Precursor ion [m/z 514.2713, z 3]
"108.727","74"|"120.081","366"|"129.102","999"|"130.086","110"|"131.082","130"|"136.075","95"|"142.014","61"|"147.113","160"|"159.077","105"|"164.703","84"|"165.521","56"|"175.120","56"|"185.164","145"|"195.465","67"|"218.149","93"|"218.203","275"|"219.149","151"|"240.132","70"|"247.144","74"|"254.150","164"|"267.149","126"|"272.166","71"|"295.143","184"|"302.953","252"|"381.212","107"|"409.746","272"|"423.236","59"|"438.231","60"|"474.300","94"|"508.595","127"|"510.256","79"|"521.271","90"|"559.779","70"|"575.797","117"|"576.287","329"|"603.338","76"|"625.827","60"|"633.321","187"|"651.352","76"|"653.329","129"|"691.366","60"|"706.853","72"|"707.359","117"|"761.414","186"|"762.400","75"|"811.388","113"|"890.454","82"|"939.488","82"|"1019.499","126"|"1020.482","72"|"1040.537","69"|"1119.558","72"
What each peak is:
ion	m/z
y1 +K	147.113
y2 +A	218.149
y4 +KQ	474.300
y5 +E	603.338
y7 +SA	761.414
y7++	381.212
y8 +E	890.454
y9 +E	1019.499
y9++	510.256
y10++ +V	559.779
y11++ +F	633.321
y12++ +F	706.853
b3 +KFF	423.236
b5 +VE	651.352
y1-H2O	129.102
y1-NH3	130.086
b11-H2O++	653.329
precursor-NH3+++	508.595
imm(F)	120.081
y12++ 13C	707.359
Candidates, best first:
1) KFFVEESAEKQAK | almost certain, 99%
Modifications: none
Monoisotopic mass: 1539.7933 Da
Matched intensity: 47%
Bonds covered: 10 of 12
Protein match: RE1-silencing transcription factor (REST, Q13127)
Taxon: Homo sapiens
Observed mass: 1539.792 Da
Order taken from the database: S7-A8, K10-Q11

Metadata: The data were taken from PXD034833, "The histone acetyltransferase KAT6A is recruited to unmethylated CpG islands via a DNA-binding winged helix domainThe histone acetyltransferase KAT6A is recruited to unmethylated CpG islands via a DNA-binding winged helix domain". The analysed material came from Homo sapiens. Sample conditions: strain: HEK293; material: cells; extract: FLAG immunoprecipitation. Protease used: trypsin. Instrument: Q Exactive HF (fragmentation by HCD).